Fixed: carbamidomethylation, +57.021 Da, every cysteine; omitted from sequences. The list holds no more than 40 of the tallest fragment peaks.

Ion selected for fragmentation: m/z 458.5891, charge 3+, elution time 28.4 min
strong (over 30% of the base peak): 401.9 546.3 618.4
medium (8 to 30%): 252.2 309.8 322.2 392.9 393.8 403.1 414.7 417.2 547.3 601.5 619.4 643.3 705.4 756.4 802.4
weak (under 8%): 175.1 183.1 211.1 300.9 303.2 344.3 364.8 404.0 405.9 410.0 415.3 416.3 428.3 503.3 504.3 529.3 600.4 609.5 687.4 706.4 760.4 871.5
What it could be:
- RPYEPIN(deam)SIKR (99%)
Modified residues: deamidation on N7 | Molecular formula: C61H100N18O18 | Matched intensity: 53% | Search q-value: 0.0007 | From protein: General transcription factor 3C polypeptide 2 (GTF3C2, Q8WUA4) | Location: 645-655 | Order taken from the database: P2-Y3, S8-I9
Peak identities:
y1: 175.1
y4 2+: 252.2
y2: 303.2
y5 2+: 309.8
b5 2+: 322.2
y7 2+: 414.7
b3: 417.2
y4: 503.3
b4-NH3: 529.3
b4: 546.3
b4 M+1: 547.3
y10 2+: 609.5
y5: 618.4
y5 M+1: 619.4
b5: 643.3
b6: 756.4
b7: 871.5

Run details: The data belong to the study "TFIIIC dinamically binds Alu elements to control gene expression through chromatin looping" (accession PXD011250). Organism(s): Homo sapiens. The sample: extract: chromatin immunoprecipitation, on-bead tryptic digest. Digestion was done with trypsin. Fragmentation by CID; spectra measured on LTQ Orbitrap Velos. Fragment tolerance: 0.5 m/z.